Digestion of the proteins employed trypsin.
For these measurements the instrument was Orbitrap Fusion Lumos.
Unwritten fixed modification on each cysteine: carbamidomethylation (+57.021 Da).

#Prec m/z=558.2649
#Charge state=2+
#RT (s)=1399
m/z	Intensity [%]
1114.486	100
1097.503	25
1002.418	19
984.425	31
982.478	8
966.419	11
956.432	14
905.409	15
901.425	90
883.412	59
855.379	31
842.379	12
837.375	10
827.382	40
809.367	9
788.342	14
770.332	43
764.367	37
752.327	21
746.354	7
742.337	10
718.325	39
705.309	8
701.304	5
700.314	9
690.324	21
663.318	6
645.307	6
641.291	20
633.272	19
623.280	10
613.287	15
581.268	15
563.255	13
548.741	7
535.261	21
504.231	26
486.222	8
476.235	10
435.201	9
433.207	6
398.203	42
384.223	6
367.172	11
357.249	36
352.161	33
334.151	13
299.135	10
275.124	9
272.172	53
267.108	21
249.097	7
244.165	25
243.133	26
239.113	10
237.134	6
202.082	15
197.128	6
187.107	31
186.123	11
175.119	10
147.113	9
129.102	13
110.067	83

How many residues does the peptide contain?
The peptide has 9 residues.

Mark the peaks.
| m/z | ion |
|---|---|
| 398.203 | y3 +HEL |
| 535.261 | y4 +H |
| 663.318 | y5 +Q |
| 764.367 | y6 +T |
| 901.425 | y7 +H |
| 352.161 | b3 +DVH |
| 581.268 | b5 +TQ |
| 718.325 | b6 +H |
| 855.379 | b7 +H |
| 984.425 | b8 +E |
| 243.133 | y2-H2O |
| 645.307 | y5-H2O |
| 746.354 | y6-H2O |
| 883.412 | y7-H2O |
| 982.478 | y8-H2O |
| 334.151 | b3-H2O |
| 435.201 | b4-H2O |
| 563.255 | b5-H2O |
| 700.314 | b6-H2O |
| 701.304 | b6-NH3 |
| 837.375 | b7-H2O |
| 966.419 | b8-H2O |
| 187.107 | a2 |
| 956.432 | a8 |
| 237.134 | internal-VH |
| 239.113 | internal-HT |
| 249.097 | internal-HE-H2O |
| 267.108 | internal-HE |
| 275.124 | internal-HH |
| 367.172 | internal-HTQ |
| 504.231 | internal-HTQH |

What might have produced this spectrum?
DVHTQHHEL (99%)

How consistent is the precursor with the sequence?
m/z calculated: 558.2651. Resulting error: -0.3 ppm.